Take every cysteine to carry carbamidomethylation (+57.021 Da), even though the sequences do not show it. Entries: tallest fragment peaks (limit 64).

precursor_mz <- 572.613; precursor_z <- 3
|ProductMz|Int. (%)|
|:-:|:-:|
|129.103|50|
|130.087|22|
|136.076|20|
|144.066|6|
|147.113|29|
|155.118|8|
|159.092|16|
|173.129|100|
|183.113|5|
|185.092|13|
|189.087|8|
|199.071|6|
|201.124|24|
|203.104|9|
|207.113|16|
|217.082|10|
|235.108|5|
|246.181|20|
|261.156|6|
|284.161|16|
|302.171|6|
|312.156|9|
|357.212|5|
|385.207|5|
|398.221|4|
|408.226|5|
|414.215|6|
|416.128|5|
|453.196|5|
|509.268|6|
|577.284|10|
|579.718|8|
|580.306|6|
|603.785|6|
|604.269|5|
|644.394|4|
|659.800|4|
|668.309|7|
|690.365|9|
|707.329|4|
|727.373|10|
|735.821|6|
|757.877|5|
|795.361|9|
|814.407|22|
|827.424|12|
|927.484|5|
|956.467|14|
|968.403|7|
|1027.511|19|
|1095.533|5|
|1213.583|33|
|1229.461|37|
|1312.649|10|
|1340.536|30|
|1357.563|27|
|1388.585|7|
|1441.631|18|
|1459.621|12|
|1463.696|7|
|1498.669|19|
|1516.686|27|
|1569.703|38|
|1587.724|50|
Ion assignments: {"y1-H2O": 129.10, "y14": 1587.72, "b14": 1569.70, "b12-NH3": 1340.54, "y1": 147.11, "b12": 1357.56, "y13": 1516.69, "y1-NH3": 130.09, "y2": 246.18, "immonium Y": 136.08, "y13-H2O": 1498.67, "y12-H2O++": 668.31, "b13++": 735.82, "y11-H2O++": 603.79, "b5-NH3": 604.27, "int. GDIV": 385.21, "y10": 1095.53, "b2-NH3": 183.11, "y6": 644.39}
First choice: KAYEEANDLLGDIVK with a potassium ion in place of a proton (+37.956 Da); the site is not settled 0.90
Neutral mass: 1714.817 Da

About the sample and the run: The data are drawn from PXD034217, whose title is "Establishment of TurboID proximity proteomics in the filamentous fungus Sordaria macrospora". Sample: Sordaria macrospora. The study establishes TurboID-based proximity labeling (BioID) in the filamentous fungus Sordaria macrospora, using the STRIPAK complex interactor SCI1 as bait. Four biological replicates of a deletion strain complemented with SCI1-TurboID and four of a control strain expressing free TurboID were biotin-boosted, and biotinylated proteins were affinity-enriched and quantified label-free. Mycelium ground in liquid nitrogen, lysed, SDS-denatured; biotinylated proteins enriched on Strep-Tactin Sepharose, short SDS-PAGE, in-gel trypsin digest, C18 StageTips; nanoLC C18 50 cm, Q Exactive HF, HCD, label-free quantification (MaxQuant). Experimental condition: material: mycelium; medium: Sordaria Westergaard's medium with 50 nM biotin and 40 mg/L arginine; time: 4 days growth; treatment: biotin boost 10 µM, 30 min; extract: biotin affinity purification (Strep-Tactin). For digestion, trypsin was used. What were the spectra measured on? Q Exactive HF. Where isotope peaks gave a fragment's charge, it was converted to its singly charged m/z.